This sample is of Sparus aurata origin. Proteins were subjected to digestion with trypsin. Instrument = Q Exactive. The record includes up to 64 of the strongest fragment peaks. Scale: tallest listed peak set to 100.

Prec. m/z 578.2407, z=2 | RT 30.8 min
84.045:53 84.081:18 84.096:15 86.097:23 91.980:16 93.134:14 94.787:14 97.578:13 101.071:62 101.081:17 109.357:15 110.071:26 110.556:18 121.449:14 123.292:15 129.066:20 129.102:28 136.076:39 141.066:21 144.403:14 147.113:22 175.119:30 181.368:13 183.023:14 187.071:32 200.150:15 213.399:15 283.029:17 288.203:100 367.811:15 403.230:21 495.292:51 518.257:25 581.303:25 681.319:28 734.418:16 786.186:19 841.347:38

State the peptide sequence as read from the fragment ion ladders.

The precursor is at m/z 578.2407, its charge is 2+, and its neutral mass is 1154.467 Da.

With water plus a proton (19.018) as the starting point, the y ladder from the C-terminus reads:
y1 175.119: +156.101 = R
y2 288.203: +113.084 = L/I
y3 403.230: +115.027 = D
y4 518.257: +115.027 = D
y5 681.319: +163.062 = Y
y6 841.347: +160.028 = C(+57.02)
Whole peptide (MH+) minus the last y ion: 314.13 = a gap (could be Q + W, in either order)

That gives [314.13]C(+57.02)YDDLR; these steps do not settle the rest. L stands for leucine or isoleucine, which have the same mass.

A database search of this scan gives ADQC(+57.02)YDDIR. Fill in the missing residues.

314.13: ADQ, 314.123 by calculation
Peptide mass: 1154.466 Da (calculated).

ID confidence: 99%
Ions assigned:
* 84.045 = Q-NH3 immonium
* 86.097 = L/I immonium
* 101.071 = Q immonium
* 136.076 = Y immonium
* 175.119 = y1
* 187.071 = b2
* 288.203 = y2
* 403.230 = y3
* 518.257 = y4
* 681.319 = y5
* 841.347 = y6